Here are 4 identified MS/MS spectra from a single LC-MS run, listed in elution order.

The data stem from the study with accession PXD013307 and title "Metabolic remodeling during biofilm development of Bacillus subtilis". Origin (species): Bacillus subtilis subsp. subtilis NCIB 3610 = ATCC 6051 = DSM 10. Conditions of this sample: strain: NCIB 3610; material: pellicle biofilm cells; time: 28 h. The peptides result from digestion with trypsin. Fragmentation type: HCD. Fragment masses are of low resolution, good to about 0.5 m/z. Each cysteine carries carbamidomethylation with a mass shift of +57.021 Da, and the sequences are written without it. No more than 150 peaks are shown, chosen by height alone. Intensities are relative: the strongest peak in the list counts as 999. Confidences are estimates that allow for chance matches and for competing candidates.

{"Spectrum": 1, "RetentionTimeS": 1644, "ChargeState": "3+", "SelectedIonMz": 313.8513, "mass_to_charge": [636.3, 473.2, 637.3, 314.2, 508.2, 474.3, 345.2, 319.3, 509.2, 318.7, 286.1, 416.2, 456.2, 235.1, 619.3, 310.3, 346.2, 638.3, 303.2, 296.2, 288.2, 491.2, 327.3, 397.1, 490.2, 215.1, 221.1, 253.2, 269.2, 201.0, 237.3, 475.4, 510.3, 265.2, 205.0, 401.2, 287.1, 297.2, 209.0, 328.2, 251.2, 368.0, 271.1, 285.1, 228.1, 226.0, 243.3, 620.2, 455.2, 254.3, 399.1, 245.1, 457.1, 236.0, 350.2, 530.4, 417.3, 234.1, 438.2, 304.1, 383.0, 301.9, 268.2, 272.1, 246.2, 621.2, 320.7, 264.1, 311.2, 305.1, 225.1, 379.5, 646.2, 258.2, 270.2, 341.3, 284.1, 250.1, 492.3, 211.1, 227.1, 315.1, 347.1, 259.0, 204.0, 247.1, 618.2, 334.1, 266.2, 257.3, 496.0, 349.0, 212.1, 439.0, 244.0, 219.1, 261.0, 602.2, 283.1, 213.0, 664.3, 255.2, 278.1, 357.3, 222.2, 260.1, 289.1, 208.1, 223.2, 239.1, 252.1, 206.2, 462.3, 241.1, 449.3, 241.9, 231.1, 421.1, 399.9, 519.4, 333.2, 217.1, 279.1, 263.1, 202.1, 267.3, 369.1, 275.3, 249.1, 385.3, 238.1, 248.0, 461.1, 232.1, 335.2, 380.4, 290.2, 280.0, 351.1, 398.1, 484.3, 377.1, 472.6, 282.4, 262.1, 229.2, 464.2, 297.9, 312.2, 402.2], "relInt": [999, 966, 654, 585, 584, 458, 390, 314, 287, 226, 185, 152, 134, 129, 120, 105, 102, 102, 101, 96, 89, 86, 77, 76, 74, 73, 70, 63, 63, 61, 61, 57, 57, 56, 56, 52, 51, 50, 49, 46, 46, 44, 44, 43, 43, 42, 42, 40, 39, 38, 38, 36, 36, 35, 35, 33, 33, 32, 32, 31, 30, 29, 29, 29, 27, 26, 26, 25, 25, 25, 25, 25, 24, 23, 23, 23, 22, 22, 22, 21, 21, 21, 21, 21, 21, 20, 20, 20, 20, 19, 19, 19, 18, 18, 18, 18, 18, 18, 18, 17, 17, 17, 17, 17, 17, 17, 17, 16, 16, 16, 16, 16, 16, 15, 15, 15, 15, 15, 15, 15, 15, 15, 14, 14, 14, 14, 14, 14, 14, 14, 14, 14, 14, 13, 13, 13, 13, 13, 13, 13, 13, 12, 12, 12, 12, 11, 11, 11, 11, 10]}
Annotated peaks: 303.2 = y2+ +RK | 416.2 = y3+ +I | 473.2 = y4+ +G | 636.3 = y5+ +Y | 318.7 = y5++ | 205.0 = b2+ +FG | 319.3 = b6++ | 456.2 = y4-NH3+ | 286.1 = b3-H2O+ or y2-NH3+ | 310.3 = b6-H2O++ or y5-NH3++ | 619.3 = y5-NH3+ or b6-H2O+ | 417.3 = y3+ isotope | 457.1 = y4-NH3+ isotope
ID: FGVYGIRK, probability 99%
Mass error: -1.8 ppm
Explained intensity: 33%
Bonds covered: 5 of 7
Organism: Bacillus subtilis

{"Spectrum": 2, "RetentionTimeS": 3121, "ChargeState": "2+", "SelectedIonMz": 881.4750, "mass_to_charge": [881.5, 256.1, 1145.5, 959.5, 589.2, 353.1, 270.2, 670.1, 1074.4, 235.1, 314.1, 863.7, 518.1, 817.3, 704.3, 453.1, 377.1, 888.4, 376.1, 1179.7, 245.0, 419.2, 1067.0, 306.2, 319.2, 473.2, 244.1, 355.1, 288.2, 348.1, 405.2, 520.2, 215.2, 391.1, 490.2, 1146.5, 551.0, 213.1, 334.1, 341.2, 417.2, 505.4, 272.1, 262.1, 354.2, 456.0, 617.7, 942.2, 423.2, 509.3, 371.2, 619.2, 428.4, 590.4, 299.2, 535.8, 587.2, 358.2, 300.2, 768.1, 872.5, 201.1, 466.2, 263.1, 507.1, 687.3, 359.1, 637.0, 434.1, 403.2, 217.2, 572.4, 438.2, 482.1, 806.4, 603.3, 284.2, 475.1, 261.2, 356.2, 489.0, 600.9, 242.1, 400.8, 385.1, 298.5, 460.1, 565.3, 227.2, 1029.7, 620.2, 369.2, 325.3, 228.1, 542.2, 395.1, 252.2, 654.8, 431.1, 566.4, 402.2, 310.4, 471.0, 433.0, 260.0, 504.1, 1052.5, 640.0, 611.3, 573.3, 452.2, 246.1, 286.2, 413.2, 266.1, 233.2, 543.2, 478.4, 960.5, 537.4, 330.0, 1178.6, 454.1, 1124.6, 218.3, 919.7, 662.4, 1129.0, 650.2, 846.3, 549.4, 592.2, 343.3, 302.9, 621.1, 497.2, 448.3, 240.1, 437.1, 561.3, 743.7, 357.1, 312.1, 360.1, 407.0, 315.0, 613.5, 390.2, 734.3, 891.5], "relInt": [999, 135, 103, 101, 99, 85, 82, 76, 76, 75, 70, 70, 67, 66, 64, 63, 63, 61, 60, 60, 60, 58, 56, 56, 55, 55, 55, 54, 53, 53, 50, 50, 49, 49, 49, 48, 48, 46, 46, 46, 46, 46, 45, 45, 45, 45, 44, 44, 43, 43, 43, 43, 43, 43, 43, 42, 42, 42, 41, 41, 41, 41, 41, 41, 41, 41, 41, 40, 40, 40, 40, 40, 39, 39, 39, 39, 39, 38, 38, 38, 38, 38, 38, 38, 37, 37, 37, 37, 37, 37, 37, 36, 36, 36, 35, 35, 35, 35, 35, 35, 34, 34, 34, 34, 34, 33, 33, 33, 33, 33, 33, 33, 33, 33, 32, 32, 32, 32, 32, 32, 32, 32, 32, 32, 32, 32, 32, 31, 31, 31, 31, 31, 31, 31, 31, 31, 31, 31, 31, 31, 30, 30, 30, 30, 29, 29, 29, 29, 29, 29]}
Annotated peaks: 288.2 = y2+ +LR | 417.2 = y3+ +E | 589.2 = y5+ +TA | 704.3 = y6+ +D | 817.3 = y7+ +I | 888.4 = y8+ +A | 959.5 = y9+ +A | 1074.4 = y10+ +D | 1145.5 = y11+ +A | 256.1 = b3+ +LAA | 419.2 = b4+ +Y | 872.5 = precursor-H2O++ | 590.4 = y5+ isotope | 960.5 = y9+ isotope | 1146.5 = y11+ isotope
ID: LAAYVVADAAIDTAELR, probability 99%
Mass error: +2.6 ppm
Explained intensity: 14%
Bonds covered: 11 of 16
Organism: Bacillus subtilis

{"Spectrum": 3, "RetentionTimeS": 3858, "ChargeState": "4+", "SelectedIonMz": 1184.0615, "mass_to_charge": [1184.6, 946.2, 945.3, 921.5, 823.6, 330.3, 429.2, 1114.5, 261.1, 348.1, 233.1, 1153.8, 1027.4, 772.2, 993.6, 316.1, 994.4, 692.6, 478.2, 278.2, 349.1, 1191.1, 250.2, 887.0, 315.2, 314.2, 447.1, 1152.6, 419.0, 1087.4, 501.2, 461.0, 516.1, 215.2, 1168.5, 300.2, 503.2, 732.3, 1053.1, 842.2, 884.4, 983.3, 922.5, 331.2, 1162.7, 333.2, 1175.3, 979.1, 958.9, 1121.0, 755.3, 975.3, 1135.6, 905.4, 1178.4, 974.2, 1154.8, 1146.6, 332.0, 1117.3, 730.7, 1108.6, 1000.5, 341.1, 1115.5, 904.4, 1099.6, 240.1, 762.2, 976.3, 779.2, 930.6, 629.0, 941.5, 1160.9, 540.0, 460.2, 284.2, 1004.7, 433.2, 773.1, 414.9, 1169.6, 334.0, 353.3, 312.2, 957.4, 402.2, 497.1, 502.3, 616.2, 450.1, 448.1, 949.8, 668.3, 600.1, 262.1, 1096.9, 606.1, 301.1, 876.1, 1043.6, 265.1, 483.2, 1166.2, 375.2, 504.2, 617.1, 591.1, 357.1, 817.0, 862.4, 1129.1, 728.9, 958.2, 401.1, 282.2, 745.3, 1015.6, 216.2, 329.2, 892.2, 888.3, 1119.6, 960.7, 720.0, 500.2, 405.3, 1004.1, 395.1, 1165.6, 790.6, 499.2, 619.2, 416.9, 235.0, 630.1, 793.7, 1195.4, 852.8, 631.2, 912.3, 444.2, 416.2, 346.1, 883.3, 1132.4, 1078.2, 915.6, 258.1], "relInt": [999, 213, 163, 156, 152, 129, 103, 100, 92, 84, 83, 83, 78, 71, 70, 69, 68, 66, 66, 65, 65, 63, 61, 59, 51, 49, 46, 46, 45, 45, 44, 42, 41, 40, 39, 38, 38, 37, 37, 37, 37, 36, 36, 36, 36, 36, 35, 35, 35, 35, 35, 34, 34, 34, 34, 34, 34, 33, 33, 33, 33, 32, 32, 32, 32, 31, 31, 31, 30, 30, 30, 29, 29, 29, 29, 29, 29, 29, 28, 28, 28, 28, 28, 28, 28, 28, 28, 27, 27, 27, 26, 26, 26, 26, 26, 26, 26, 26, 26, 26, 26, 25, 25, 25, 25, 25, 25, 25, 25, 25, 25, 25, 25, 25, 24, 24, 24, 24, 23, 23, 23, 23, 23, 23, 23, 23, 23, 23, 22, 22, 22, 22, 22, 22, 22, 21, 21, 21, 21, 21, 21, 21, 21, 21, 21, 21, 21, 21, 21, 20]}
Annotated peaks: 375.2 = y3+ +ISR | 772.2 = y6+ +SYF | 1000.5 = y8+ +ID | 1087.4 = y9+ +S | 921.5 = y15++ | 1027.4 = y25+++ | 1114.5 = y27+++ +PY | 261.1 = b2+ +LF | 348.1 = b3+ +S | 447.1 = b4+ +V | 762.2 = b7+ +LSD | 233.1 = a2+ | 773.1 = y6+ isotope
ID: LFSVLSDQFQNNPYAYFSQLREEDPVHYEESIDSYFISR, probability 90%
Mass error: +2.8 ppm
Explained intensity: 13%
Bonds covered: 11 of 38
Organism: Bacillus subtilis

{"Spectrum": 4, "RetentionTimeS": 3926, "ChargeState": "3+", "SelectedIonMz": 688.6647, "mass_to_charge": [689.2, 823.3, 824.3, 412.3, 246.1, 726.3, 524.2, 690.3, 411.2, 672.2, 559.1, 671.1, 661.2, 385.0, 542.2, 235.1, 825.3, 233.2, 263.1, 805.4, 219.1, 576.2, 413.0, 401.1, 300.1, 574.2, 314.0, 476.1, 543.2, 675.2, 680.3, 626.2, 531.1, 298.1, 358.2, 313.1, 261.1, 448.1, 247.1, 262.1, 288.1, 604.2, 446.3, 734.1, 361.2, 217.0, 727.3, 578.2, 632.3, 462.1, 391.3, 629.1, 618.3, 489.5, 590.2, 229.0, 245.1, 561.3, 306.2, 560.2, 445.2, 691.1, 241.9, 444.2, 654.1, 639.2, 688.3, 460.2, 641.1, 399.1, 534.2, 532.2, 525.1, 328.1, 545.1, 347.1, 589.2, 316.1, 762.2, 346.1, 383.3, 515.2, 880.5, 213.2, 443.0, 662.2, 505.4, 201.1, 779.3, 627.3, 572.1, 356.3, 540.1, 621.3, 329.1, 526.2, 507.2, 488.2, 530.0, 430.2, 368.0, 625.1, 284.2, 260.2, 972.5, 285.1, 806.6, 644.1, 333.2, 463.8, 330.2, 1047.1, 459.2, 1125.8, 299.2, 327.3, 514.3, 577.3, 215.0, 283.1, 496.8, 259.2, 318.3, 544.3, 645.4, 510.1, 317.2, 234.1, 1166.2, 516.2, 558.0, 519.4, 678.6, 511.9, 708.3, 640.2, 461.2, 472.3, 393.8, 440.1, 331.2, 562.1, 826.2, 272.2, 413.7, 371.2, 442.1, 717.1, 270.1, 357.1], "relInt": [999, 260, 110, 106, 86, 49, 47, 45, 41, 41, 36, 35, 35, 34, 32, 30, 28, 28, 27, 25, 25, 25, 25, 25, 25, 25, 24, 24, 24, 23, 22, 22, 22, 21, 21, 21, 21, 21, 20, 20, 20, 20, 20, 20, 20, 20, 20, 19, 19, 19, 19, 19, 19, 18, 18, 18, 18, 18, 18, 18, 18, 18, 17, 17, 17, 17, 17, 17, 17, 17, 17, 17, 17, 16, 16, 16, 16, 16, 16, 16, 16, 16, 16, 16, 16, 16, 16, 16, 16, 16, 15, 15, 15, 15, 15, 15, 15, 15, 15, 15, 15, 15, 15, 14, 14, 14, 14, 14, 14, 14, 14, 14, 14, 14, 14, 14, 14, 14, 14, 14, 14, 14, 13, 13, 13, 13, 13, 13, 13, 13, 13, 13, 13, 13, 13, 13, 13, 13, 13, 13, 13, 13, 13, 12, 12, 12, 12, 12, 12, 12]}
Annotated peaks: 246.1 = y2+ +AR | 361.2 = y3+ +D | 524.2 = y4+ +Y | 639.2 = y5+ +D | 726.3 = y6+ +S | 412.3 = y7++ +P | 219.1 = b2+ +AF | 306.2 = b3+ +S | 680.3 = b6+ +LFN | 779.3 = b7+ +V | 805.4 = y7-H2O+ | 401.1 = b4-H2O+ | 823.3 = y7+ or y14++ | 525.1 = y4+ isotope | 727.3 = y6+ isotope | 806.6 = y7-H2O+ isotope
ID: AFSLFNVFDTVPSDYDAR, probability 99%
Mass error: +4.2 ppm
Explained intensity: 18%
Bonds covered: 10 of 17
Organism: Bacillus subtilis